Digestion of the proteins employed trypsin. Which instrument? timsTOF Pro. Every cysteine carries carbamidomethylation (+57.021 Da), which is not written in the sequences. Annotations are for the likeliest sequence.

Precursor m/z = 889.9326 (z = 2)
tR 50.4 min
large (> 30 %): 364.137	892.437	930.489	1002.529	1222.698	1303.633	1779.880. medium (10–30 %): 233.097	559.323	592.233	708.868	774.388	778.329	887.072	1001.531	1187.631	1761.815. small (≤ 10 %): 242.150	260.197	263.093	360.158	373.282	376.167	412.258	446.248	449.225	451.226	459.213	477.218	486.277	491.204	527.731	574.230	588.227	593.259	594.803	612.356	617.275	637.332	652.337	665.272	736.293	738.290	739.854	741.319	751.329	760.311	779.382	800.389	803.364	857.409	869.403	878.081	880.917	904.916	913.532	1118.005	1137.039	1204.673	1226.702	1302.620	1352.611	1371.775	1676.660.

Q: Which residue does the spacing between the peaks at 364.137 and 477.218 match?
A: The peaks are 113.081 apart, matching leucine or isoleucine (L/I) with residue mass 113.084.

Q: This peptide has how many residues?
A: It has 15 residues.

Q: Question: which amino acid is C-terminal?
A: That is lysine (K).

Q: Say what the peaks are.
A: 260.20 y2, 373.28 y3, 930.49 y8, 1001.53 y9, 1302.62 y11, 233.10 b2, 364.14 b3, 477.22 b4, 778.33 b6, 459.21 b4-18, 574.23 b5-18, 760.31 b6-18, 449.23 a4, 880.92 prec-18^2+, 360.16 MID internal, 491.20 MMID internal

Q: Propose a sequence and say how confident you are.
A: TMMIDWANDDVNLLK
Match probability: 0.99
Alternatives: nothing close